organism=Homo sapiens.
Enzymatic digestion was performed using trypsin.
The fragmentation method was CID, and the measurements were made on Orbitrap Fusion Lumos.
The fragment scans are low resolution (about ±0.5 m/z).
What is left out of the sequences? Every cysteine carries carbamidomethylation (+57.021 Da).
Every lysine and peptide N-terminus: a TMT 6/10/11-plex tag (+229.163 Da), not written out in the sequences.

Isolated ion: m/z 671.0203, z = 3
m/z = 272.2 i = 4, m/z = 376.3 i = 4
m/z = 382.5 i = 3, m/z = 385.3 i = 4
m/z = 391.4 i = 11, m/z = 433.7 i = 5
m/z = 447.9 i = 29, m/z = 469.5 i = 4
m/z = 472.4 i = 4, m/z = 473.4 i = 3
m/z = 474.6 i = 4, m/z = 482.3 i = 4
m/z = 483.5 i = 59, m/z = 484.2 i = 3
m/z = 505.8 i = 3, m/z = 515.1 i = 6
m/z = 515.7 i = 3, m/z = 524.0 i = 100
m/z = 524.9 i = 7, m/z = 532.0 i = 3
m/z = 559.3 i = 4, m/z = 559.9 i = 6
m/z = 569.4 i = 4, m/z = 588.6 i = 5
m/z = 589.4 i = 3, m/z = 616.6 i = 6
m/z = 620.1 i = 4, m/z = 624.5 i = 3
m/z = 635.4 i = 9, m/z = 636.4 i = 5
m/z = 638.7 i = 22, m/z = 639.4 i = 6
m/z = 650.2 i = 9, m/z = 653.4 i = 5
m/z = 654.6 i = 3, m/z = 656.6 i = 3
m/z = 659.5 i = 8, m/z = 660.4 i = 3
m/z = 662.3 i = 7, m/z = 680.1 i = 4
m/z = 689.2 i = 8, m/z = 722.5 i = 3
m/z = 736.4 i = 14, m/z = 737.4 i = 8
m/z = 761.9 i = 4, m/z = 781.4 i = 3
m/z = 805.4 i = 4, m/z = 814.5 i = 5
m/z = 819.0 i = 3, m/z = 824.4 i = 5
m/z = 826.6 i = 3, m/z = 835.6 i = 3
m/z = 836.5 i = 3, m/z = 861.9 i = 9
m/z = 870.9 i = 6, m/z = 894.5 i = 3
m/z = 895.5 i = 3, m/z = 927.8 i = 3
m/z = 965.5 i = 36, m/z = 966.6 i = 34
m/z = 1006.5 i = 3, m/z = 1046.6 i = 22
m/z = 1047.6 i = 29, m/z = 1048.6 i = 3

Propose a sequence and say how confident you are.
{"HDSPDLAPNVTYSLPR": "secure, 99%"}

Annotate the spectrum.
272.2 y2, 385.3 y3, 472.4 y4, 635.4 y5, 736.4 y6, 835.6 y7, 1046.6 y9, 524.0 y9 2+, 482.3 b2, 569.4 b3, 781.4 b5, 391.4 b5 2+, 894.5 b6, 447.9 b6 2+, 965.5 b7, 483.5 b7 2+, 532.0 b8 2+, 638.7 b10 2+, 861.9 b14-H2O 2+ or b14-NH3 2+, 737.4 y6 M+1

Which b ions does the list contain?
b2, b3, b5, b6, b7, b8 and b10.